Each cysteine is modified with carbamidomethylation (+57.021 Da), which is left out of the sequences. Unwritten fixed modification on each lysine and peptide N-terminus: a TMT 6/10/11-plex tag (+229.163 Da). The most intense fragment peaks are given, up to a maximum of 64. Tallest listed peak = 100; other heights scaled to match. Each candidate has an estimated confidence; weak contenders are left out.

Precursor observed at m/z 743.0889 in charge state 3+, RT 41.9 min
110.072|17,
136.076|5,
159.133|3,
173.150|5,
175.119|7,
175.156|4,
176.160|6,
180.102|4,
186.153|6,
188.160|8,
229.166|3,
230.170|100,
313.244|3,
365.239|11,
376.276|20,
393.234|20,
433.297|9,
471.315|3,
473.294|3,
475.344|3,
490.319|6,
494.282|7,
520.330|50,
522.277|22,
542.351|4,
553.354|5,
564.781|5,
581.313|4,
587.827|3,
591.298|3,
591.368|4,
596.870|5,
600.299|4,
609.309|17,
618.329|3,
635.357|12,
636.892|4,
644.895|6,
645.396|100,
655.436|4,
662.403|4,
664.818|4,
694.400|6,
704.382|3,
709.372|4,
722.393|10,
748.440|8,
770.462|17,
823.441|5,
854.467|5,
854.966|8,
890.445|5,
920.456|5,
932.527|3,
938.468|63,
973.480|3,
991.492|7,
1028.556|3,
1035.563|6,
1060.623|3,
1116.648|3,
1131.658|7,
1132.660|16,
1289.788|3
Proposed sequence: YESLTDPSKLDSGK (99%)
PTMs: only the fixed ones
Share of listed intensity explained: 76%
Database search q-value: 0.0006
Observed mass: 2226.245 Da
Stretches of unproven order: none
Fragment annotation: y8++ 645.396; whole tag 230.170; b6+ 938.468; y3+ 520.330; b2+ 522.277; y1+ 376.276; b1+ 393.234; internal-PSKLD 770.462; b3+ 609.309; y4+ 635.357; a1+ 365.239; b4+ 722.393; y2+ 433.297; y5+ 748.440; b11++ M+1 854.966; a2+ 494.282; y9-NH3++ 694.400; b5+ 823.441; b6-H2O+ 920.456; y6++ 553.354; b11++ 854.467; y7++ 596.870; immonium Y 136.076; internal-PSK 542.351; internal-PSKL 655.436; a3+ 581.313; y8+ 1289.788; b3-H2O+ 591.298; b4-H2O+ 704.382; y4-NH3+ 618.329

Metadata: The biological material was derived from Mus musculus. Experimental condition: strain: C57BL/6 background; material: tibialis anterior muscle; health: mixed: healthy and Duchenne muscular dystrophy models; time: 16 weeks of age; multiplexed genotypes: wild type, mdx, mdx52 (3 mice each); fraction: IEF fraction 45. Digest: trypsin. Acquisition details: instrument Q Exactive, fragmentation HCD.